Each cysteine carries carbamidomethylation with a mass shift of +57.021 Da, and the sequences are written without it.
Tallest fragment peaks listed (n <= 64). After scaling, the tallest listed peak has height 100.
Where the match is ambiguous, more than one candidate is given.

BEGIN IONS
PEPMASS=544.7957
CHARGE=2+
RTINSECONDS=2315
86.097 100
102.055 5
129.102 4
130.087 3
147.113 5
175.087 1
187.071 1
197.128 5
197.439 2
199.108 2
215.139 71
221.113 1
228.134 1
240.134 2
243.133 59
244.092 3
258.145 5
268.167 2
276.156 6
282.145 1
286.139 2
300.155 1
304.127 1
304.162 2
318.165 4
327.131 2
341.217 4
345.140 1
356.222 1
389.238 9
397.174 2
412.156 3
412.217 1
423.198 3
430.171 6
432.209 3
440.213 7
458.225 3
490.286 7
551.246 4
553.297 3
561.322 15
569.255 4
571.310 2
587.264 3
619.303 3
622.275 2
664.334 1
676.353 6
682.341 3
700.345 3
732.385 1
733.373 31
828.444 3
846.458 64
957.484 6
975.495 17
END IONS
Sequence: IELGDATLEK
Reliability: 99%
Close rivals: none in contention
Mods: none; Elemental formula: C47H81N11O18; Error: +0.7 ppm; Matched intensity: 84%; Backbone bonds with an ion: 9 of 9; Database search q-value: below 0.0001; Protein's organism: Sordaria macrospora; Neutral mass: 1087.577 Da; Order not fixed by the main ion series: none
Assignments:
86.10 → imm. L/I
102.06 → imm. E
129.10 → y1-H2O
130.09 → y1-NH3
147.11 → y1
187.07 → internal-DA
215.14 → a2
243.13 → b2
244.09 → internal-GDA
258.15 → y2-H2O
276.16 → y2
282.15 → internal-ELG-H2O
286.14 → internal-LGD
300.16 → internal-ELG
345.14 → internal-GDAT
356.22 → b3
389.24 → y3
490.29 → y4
561.32 → y5
676.35 → y6
682.34 → b7-H2O
700.35 → b7
733.37 → y7
828.44 → y8-H2O
846.46 → y8
957.48 → y9-H2O
975.50 → y9

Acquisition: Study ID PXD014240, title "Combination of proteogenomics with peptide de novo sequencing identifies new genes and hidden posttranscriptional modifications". The origin of the sample is Sordaria macrospora. Conditions of this sample: strain: R19027 (wild type); genotype: wild type; genome: PRJNA391581; material: mycelium; time: 7 days; medium: BMM liquid medium; method: trypsin digestion, pH 8. Proteolysis: trypsin.